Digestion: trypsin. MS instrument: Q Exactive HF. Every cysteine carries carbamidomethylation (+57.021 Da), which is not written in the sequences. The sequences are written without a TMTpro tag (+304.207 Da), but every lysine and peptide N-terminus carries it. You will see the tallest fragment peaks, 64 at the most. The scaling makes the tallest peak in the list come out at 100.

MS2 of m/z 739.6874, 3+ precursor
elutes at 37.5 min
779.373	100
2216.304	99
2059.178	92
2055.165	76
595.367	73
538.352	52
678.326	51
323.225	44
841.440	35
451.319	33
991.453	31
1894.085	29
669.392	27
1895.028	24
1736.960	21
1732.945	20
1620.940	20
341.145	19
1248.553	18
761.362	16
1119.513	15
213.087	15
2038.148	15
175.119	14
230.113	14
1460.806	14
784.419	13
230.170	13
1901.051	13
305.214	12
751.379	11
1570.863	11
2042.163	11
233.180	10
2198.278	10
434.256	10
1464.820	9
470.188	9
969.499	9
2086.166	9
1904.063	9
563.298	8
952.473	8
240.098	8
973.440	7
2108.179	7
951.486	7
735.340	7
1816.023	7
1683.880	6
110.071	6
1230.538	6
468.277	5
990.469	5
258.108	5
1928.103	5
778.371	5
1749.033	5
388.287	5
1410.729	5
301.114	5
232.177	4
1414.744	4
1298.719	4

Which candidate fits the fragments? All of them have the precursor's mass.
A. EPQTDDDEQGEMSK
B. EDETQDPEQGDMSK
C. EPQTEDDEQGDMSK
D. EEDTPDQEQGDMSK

Best fit: D
For the b and y ions, the match counts are 5 for A, 11 for B, 9 for C and 13 for D.

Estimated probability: 0.99
Ions assigned: 301.114 (internal QGD); 305.214 (intact tag); 341.145 (internal PDQ); 434.256 (b1); 451.319 (y1); 470.188 (internal PDQE); 538.352 (y2); 563.298 (b2); 669.392 (y3); 678.326 (b3); 751.379 (a4); 761.362 (b4-H2O); 779.373 (b4); 784.419 (y4); 841.440 (y5); 951.486 (y6-H2O); 952.473 (y6-NH3); 969.499 (y6); 973.440 (b6-H2O); 991.453 (b6); 1119.513 (b7); 1230.538 (b8-H2O); 1248.553 (b8)